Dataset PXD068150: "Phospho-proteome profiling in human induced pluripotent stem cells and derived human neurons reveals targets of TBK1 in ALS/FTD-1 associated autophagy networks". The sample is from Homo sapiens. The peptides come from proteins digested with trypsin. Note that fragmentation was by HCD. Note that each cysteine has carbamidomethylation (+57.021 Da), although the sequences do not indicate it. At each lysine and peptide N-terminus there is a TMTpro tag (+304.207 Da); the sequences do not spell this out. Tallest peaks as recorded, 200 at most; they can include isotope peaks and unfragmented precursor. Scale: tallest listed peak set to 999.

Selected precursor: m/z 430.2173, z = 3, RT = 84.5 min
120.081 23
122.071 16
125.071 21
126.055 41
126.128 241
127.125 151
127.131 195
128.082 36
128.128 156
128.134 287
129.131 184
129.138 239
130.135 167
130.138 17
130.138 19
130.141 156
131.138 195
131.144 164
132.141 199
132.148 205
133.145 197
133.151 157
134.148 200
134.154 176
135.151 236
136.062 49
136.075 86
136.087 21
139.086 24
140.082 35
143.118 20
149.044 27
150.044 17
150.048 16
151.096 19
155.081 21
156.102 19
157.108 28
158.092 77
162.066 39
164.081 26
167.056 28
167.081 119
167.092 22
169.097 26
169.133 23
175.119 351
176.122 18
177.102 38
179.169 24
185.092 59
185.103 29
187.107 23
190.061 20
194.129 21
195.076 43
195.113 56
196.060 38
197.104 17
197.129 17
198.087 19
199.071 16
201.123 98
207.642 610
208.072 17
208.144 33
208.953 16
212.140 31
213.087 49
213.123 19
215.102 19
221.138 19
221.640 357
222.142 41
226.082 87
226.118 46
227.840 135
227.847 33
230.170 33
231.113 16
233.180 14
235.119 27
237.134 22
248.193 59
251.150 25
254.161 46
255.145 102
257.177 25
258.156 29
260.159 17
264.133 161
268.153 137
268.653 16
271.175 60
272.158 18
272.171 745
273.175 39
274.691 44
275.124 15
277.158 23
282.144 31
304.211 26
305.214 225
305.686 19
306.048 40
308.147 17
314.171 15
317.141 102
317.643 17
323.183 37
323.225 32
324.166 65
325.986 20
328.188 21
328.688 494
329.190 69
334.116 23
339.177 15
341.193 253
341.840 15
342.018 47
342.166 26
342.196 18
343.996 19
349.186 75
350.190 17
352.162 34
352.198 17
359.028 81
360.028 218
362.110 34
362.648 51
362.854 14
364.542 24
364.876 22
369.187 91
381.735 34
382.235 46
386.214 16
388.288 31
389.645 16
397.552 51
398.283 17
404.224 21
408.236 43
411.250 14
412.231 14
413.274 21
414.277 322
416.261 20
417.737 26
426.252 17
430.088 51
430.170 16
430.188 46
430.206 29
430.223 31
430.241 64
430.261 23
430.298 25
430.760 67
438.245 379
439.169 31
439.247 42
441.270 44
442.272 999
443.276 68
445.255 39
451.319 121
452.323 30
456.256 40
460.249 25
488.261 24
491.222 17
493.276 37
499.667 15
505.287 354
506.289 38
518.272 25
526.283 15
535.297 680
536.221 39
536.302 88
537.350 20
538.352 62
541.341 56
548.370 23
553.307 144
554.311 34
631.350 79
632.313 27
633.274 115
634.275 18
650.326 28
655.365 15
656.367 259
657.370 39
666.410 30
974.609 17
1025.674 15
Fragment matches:
175.119 y1
272.171 y2
439.169 y3
536.221 y4
633.274 y5
317.141 y5^2
442.272 b1
221.640 b1^2
541.341 b2
271.175 b2^2
656.367 b3
328.688 b3^2
157.108 y1-H2O
158.092 y1-NH3
254.161 y2-H2O
255.145 y2-NH3
341.193 y3-H3PO4
438.245 y4-H3PO4
535.297 y5-H3PO4
268.153 y5-H3PO4^2
650.326 y6-H3PO4
460.249 b6-H3PO4^2
414.277 a1
185.092 DP-CO internal
187.107 VD-CO internal
195.113 PP internal
213.087 DP internal
215.102 VD internal
362.110 PPS(ph) internal
305.214 cleaved tag
126.128 tag reporter
127.125 tag reporter
127.131 tag reporter
128.128 tag reporter
128.134 tag reporter
129.131 tag reporter
129.138 tag reporter
130.135 tag reporter
130.138 tag reporter
130.138 tag reporter
130.141 tag reporter
131.138 tag reporter
131.144 tag reporter
132.141 tag reporter
132.148 tag reporter
133.145 tag reporter
133.151 tag reporter
134.148 tag reporter
134.154 tag reporter
135.151 tag reporter
176.122 y1 M+1
222.142 b1^2 M+1
268.653 y5-H3PO4^2 M+1
273.175 y2 M+1
317.643 y5^2 M+1
329.190 b3^2 M+1
439.247 y4-H3PO4 M+1
443.276 b1 M+1
536.302 y5-H3PO4 M+1
634.275 y5 M+1
657.370 b3 M+1
Leading candidate: HVDPPS(ph)PR [confident]
Modified residues: phosphorylation on S6
Elemental formula: C47[13C]7H87N14[15N]2O18P
Calculated mass: 1287.6297 Da
Explained intensity: 63%
Bonds covered: 7 of 7
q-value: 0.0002
Precursor neutral mass: 1287.630 Da